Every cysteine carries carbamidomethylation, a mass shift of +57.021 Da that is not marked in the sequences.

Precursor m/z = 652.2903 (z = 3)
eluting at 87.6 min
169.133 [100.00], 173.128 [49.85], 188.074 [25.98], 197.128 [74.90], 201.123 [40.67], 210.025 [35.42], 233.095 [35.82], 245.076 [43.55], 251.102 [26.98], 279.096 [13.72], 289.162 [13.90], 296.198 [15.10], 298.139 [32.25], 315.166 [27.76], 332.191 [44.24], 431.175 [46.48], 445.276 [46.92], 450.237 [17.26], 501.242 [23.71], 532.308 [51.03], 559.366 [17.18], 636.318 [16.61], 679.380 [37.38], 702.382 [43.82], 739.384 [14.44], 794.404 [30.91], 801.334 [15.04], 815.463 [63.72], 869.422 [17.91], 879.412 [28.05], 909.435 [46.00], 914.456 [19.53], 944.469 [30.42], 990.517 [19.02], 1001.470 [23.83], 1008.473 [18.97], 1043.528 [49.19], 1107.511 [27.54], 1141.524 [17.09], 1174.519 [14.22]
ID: MEDKFYTMDDFSLNAK (90%)
Modified residues: none
Formula: C86H127N19O29S2
Monoisotopic mass: 1953.8489 Da
Matched intensity: 29%
Cleavages seen: 7 of 15
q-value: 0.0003
Source protein: Protein Z-dependent protease inhibitor isoform X1 (LOC106596263, A0A1S3QUH2)
Location: 231-246
Organism: Salmo salar
Stretches of unproven order: M1-Y6, T7-M8, N14-K16
Annotation: y2-17 (201.123); a2 (233.095); y3-17 (315.166); y3 (332.191); y4 (445.276); y5 (532.308); y6 (679.380); y7 (794.404); y8 (909.435); y10 (1141.524)

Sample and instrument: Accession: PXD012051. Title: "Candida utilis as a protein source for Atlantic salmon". The sample analysed here came from Salmo salar. Sample details: material: blood plasma. The protease here was trypsin. The measurements were made on Q Exactive.